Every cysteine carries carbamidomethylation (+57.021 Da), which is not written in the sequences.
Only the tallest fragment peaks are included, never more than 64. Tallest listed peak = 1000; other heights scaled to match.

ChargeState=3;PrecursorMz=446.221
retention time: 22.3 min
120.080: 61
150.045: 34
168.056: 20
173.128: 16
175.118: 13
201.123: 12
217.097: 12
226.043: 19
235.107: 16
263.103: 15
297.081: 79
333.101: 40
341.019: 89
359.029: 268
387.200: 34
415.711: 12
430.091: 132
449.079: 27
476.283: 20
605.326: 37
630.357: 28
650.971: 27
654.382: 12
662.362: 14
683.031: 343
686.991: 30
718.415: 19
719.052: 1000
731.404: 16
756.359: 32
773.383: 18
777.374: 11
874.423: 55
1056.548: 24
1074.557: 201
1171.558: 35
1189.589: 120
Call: FDSLTPEESRR
Match confidence: near certain
Formula: C56H89N17O21; Share of listed intensity explained: 21%; Bonds covered: 5 of 10; Taxon: Drosophila melanogaster; Precursor neutral mass: 1335.641 Da
Ion assignments:
mz,ion
120.080,immonium F
175.118,y_1
235.107,a_2
263.103,b_2
387.200,y_6^2
756.359,y_6-NH3
773.383,y_6
874.423,y_7
1056.548,y_9-H2O
1074.557,y_9
1171.558,y_10-H2O
1189.589,y_10

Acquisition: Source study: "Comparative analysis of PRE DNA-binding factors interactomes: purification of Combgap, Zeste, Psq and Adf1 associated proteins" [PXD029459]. Organism of origin: Drosophila melanogaster. Sample conditions: strain: S2 cells; material: nuclear extract; extract: immunoprecipitation eluate. Digestion: trypsin. The instrument was Orbitrap Fusion Lumos.